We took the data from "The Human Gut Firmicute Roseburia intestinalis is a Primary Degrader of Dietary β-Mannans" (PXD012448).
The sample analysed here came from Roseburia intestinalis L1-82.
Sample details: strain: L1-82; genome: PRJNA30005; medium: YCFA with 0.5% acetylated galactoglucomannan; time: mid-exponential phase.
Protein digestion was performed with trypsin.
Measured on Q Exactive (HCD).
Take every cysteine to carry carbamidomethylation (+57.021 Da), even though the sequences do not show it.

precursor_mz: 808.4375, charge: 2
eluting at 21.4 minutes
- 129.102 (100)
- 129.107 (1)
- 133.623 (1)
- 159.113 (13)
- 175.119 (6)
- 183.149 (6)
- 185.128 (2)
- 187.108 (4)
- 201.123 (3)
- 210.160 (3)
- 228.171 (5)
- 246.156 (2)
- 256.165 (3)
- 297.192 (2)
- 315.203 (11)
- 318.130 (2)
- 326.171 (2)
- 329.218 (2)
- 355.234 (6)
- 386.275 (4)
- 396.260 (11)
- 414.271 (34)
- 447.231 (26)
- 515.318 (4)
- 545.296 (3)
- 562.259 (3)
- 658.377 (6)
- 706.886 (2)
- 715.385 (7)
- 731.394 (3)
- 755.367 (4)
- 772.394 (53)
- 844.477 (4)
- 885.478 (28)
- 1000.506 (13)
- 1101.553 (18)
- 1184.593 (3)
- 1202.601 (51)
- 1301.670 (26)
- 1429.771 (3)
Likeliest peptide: SVKVTTDIPLDSNAR
How sure: 0.99
Other possibilities: none
Modified residues: none; Elemental formula: C68H118N20O25; Error: +1.7 ppm; Explained intensity: 72%; Cleavages seen: 11 of 14; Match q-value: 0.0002; Neutral mass: 1614.860 Da; Residues the ladder does not order: S1-V2, P9-L10, S12-N13
Annotation: 159.113 a2, 175.119 y1, 187.108 b2, 201.123 internal VT, 228.171 internal VK, 246.156 y2, 297.192 b3-H2O, 315.203 b3, 318.130 internal TTD, 326.171 internal DIP, 329.218 internal KVT, 386.275 a4, 396.260 b4-H2O, 414.271 b4, 447.231 y4, 515.318 b5, 562.259 y5, 715.385 y13++, 731.394 b7, 755.367 y7-NH3, 772.394 y7, 844.477 b8, 885.478 y8, 1000.506 y9, 1101.553 y10, 1184.593 y11-H2O, 1202.601 y11, 1301.670 y12, 1429.771 y13